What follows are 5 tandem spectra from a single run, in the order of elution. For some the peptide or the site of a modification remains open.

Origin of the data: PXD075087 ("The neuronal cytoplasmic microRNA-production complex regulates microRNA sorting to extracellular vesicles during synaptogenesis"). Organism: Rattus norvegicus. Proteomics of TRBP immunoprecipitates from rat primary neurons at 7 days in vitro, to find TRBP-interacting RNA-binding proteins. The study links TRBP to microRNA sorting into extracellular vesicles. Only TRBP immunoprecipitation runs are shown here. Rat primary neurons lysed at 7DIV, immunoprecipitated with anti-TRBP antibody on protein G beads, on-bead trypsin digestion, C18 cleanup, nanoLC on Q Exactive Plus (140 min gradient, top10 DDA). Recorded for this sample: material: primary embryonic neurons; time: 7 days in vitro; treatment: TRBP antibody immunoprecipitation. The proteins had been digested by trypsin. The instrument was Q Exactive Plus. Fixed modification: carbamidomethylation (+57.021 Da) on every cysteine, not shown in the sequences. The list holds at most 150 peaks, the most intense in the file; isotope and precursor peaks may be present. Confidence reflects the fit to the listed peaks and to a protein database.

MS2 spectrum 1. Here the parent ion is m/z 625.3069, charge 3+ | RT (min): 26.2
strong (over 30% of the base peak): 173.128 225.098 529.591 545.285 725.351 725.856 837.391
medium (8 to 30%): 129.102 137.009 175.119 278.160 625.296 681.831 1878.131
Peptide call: SLSHSASDVNRDEISTR
Confidence in the match: 90%
Formula: C74H124N26O31
Monoisotopic mass: 1872.8926 Da
Labelled peaks: a2 173.13 | y1 175.12 | SH internal 225.10 | y14+++ 529.59 | y9++ 545.29 | y12++ 681.83 | y13++ 725.35 | y13++ M+1 725.86 | y15++ 837.39

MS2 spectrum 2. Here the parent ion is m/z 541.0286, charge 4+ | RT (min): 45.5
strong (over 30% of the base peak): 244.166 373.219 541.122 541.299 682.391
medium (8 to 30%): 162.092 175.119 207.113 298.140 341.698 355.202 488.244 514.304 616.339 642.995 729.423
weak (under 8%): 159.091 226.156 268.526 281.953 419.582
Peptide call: FSPTQDRPESSTVLKDTPR
Confidence in the match: 90%
Formula: C92H149N27O33
Monoisotopic mass: 2160.0811 Da
Labelled peaks: y1 175.12 | a2 207.11 | y3 373.22 | y4 488.24 | y5 616.34 | y17+++ 643.00 | y6 729.42

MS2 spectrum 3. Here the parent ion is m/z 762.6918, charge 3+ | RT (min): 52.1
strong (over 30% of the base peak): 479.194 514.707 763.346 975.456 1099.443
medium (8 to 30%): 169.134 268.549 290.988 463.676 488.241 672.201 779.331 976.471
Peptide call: EAEHSTACAAAIVPVGETSEEK
Confidence in the match: 60%
Labelled peaks: b9++ 479.19 | y9++ 488.24 | b10++ 514.71 | y7 779.33 | y9 975.46 | b11 1099.44

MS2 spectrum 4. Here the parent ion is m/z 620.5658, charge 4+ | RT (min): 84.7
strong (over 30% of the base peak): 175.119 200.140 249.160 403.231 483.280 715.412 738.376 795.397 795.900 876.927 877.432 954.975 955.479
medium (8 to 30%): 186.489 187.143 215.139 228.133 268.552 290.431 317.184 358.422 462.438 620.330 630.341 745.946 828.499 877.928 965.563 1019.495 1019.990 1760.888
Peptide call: LTNLEGVYNSETEKLRNDVER
Confidence in the match: 90%
Formula: C104H171N31O39
Monoisotopic mass: 2478.2350 Da
Labelled peaks: y1 175.12 | a2 187.14 | NL-CO internal 200.14 | b2 215.14 | NL internal 228.13 | y3 403.23 | y10++ 630.34 | y12++ 738.38 | y13++ 795.40 | y13++ M+1 795.90 | y14++ 876.93 | y14++ M+1 877.43 | y14++ M+2 877.93 | y16++ 954.98 | y16++ M+1 955.48 | y17++ 1019.50 | y17++ M+1 1019.99

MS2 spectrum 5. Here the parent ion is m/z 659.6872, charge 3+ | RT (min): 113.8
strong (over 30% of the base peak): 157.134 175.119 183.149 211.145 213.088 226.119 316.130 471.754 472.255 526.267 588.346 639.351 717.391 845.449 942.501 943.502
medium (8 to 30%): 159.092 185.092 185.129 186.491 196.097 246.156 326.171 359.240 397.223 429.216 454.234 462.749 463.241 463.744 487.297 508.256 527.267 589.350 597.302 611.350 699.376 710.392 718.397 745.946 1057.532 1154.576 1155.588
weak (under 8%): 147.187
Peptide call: AIPLWELPDPQETQLAR
Confidence in the match: 99%
Formula: C90H141N23O27
Monoisotopic mass: 1976.0367 Da
Labelled peaks: a2 157.13 | immonium W 159.09 | y1 175.12 | IP-CO internal 183.15 | PD-CO internal 185.09 | b2 185.13 | IP internal 211.15 | PD internal 213.09 | PQ internal 226.12 | y2 246.16 | WE internal 316.13 | LPD internal 326.17 | y3 359.24 | PLW internal 397.22 | LWE internal 429.22 | y8-H2O++ 462.75 | y8-NH3++ 463.24 | y8-NH3++ M+1 463.74 | y8++ 471.75 | y8++ M+1 472.26 | y4 487.30 | PLWE internal 526.27 | PLWE internal M+1 527.27 | y5 588.35 | y5 M+1 589.35 | PLWEL internal 639.35 | y6-H2O 699.38 | b6 710.39 | y6 717.39 | y6 M+1 718.40 | y7 845.45 | y8 942.50 | y8 M+1 943.50 | y9 1057.53 | y10 1154.58 | y10 M+1 1155.59